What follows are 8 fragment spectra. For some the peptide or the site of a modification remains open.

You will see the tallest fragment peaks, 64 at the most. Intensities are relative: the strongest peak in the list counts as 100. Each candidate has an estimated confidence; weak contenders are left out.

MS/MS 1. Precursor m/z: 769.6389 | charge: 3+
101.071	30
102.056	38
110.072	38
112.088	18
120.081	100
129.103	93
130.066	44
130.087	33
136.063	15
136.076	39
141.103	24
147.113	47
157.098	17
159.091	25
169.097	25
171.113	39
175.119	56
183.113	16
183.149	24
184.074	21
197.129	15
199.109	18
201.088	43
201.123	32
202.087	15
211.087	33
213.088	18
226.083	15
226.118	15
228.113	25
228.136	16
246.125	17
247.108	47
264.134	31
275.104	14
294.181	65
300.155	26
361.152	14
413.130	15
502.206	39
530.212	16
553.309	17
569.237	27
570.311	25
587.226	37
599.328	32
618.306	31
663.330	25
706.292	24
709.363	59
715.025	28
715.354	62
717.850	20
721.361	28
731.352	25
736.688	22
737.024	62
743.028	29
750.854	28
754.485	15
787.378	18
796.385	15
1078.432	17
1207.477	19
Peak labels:
147.113 y1
294.181 y2
569.237 y4
706.292 y5
1078.432 y8
1207.477 y9
129.103 y1-H2O
130.087 y1-NH3
275.104 b2-NH3
361.152 b3-H3PO4
101.071 a1
264.134 a2
228.136 internal GVA
300.155 internal VAE
102.056 imm. E
110.072 imm. H
120.081 imm. F
136.076 imm. Y
159.091 imm. W
Best match: QYS[Phospho]WGVAEVENEEHC[Carbamidomethyl]DFK [0.85]; something else [0.15]

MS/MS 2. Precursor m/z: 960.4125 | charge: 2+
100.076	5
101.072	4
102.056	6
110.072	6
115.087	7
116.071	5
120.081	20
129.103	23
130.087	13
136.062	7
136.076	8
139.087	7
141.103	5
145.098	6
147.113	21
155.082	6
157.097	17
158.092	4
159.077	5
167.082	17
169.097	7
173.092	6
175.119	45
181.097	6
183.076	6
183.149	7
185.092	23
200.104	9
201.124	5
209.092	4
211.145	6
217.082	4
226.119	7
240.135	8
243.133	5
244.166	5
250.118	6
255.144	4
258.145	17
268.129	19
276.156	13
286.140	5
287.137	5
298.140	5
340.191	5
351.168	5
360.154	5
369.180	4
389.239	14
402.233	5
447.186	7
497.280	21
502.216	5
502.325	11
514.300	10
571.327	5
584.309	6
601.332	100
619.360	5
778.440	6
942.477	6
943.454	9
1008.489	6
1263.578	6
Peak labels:
147.113 y1
276.156 y2
389.239 y3
502.325 y4
778.440 y6
1008.489 y8
173.092 b2
129.103 y1-H2O
130.087 y1-NH3
258.145 y2-H2O
1263.578 y11-H3PO4
155.082 b2-H2O
145.098 a2
268.129 internal TPS-H2O
286.140 internal TPS
502.216 internal PSTTD
102.056 imm. E
120.081 imm. F
Best match: ATPSTTDS[Phospho]ADDFELLEK [0.60]; ATPSTT[Phospho]DSADDFELLEK [0.15]; ATPST[Phospho]TDSADDFELLEK [0.10]; ATPS[Phospho]TTDSADDFELLEK [0.10]

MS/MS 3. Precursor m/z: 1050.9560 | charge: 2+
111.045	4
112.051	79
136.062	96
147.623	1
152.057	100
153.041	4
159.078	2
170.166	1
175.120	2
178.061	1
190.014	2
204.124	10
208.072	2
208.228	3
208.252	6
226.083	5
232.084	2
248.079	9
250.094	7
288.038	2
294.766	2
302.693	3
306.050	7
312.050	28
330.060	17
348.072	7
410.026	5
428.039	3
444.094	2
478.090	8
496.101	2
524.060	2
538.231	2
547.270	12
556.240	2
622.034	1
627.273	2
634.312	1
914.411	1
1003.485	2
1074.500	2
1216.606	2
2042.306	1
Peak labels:
547.270 y5
634.312 y6
1003.485 y11
1074.500 y12
1216.606 y14
159.078 b2
Best match: ASSTTGS[Phospho]AAAAAAGGGPTSPSESK [0.20]; ASSTT[Phospho]GSAAAAAAGGGPTSPSESK [0.15]; ASST[Phospho]TGSAAAAAAGGGPTSPSESK [0.10]; ASS[Phospho]TTGSAAAAAAGGGPTSPSESK [0.10]; something else [0.45]

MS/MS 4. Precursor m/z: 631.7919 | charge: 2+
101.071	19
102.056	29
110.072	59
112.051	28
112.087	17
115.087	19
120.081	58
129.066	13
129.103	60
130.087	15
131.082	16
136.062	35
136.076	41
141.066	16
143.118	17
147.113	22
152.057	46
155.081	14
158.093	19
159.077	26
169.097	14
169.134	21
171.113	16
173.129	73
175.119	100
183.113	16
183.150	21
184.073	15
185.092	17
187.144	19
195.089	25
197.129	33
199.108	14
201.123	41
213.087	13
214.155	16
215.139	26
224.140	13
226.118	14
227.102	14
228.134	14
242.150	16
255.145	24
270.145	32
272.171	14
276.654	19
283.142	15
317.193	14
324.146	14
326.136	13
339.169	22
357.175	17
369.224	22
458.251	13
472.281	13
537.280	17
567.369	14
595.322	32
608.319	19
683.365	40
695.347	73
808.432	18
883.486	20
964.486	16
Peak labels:
175.119 y1
537.280 y5
608.319 y6
695.347 y7
808.432 y8
201.123 b2
158.093 y1-NH3
339.169 y7-H2O 2+
964.486 y10-H3PO4
183.113 b2-H2O
270.145 b3-H3PO4
357.175 b4-H3PO4
173.129 a2
112.087 imm. R-NH3
120.081 imm. F
Best match: SLS[Phospho]SLSASAGFR [0.65]; SLSS[Phospho]LSASAGFR [0.30]

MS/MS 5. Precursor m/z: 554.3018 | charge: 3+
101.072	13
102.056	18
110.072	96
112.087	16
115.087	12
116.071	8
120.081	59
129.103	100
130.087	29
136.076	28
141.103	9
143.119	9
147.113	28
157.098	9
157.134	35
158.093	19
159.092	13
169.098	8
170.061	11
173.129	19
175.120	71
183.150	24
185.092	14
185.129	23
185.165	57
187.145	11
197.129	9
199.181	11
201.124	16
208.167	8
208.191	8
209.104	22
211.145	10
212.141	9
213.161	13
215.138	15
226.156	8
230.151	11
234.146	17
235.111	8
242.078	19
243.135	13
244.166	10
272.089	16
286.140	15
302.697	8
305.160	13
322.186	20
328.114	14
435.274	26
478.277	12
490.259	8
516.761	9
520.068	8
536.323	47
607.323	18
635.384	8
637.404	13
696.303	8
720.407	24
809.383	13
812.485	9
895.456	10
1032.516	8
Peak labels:
147.113 y1
234.146 y2
895.456 y8
1032.516 y9
516.761 y9 2+
213.161 b2
129.103 y1-H2O
130.087 y1-NH3
185.165 a2
322.186 internal IHA
101.072 imm. Q
110.072 imm. H
136.076 imm. Y
Best match: LVTTTIHAYDLAQSK [0.90]

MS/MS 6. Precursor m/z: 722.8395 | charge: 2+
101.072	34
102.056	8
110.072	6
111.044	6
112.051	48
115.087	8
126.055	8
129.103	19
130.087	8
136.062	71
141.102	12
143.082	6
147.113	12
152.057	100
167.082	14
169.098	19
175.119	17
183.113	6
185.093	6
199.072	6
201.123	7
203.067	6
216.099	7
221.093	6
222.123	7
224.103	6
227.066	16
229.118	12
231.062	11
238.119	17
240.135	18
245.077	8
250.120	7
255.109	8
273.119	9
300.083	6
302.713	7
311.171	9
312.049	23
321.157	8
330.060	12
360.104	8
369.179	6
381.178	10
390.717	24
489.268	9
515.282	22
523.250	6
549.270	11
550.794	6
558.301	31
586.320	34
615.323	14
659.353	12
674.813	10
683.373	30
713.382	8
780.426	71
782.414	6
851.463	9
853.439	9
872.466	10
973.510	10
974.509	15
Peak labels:
147.113 y1
489.268 y5
586.320 y6
683.373 y7
780.426 y8
390.717 y8 2+
851.463 y9
229.118 b2
129.103 y1-H2O
130.087 y1-NH3
201.123 a2
369.179 internal PPSS
Best match: LDTS[Phospho]PAPPPPSSAK [0.85]; LDT[Phospho]SPAPPPPSSAK [0.10]

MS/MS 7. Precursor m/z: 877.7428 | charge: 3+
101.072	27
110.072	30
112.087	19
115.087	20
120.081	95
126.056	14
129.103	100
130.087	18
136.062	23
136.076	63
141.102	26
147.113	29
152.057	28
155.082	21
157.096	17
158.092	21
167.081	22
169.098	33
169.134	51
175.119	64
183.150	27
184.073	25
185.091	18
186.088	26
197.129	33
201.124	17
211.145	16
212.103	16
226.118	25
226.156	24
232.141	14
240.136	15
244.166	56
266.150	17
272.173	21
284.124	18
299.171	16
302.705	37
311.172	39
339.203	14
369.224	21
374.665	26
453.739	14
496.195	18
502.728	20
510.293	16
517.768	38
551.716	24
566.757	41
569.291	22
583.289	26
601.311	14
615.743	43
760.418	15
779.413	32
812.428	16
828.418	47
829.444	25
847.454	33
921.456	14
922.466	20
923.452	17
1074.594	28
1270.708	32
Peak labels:
147.113 y1
244.166 y2
760.418 y8
847.454 y9
1074.594 y11
1270.708 y13
829.444 y17 2+
551.716 b9 2+
615.743 b11 2+
129.103 y1-H2O
130.087 y1-NH3
226.156 y2-H2O
157.096 y3-H2O 2+
510.293 b4-H3PO4
374.665 b6-H3PO4 2+
502.728 b9-H3PO4 2+
566.757 b11-H3PO4 2+
311.172 internal PVN
101.072 imm. Q
112.087 imm. R-NH3
Best match: RRQS[Phospho]S[Phospho]AAGQAGMPVNLSGTGLTSPK [0.90]

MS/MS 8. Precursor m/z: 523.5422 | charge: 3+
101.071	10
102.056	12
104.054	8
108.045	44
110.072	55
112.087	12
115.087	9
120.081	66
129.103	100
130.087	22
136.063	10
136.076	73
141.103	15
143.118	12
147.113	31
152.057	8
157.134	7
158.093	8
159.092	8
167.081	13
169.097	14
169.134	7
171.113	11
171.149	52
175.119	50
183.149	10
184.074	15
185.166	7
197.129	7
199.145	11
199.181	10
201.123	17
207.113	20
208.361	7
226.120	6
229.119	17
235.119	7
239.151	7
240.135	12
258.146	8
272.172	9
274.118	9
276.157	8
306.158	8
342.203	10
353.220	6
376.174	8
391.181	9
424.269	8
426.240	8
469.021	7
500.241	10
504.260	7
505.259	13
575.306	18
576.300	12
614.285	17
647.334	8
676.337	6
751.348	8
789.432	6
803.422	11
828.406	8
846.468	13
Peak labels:
175.119 y1
306.158 y2
500.241 y4
614.285 y5
751.348 y6
376.174 y6 2+
169.097 b2
158.093 y1-NH3
141.103 a2
104.054 imm. M
110.072 imm. H
112.087 imm. R-NH3
120.081 imm. F
136.076 imm. Y
Best match: APSGFY[Phospho]DHNGHMR [0.65]; APS[Phospho]GFYDHNGHMR [0.35]

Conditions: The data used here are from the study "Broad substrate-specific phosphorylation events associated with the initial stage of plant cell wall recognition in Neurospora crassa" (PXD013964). Sample source (organism): Neurospora crassa. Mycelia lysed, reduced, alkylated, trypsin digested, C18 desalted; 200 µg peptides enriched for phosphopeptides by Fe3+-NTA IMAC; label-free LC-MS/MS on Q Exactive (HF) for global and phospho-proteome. Peptides were produced with trypsin as the protease.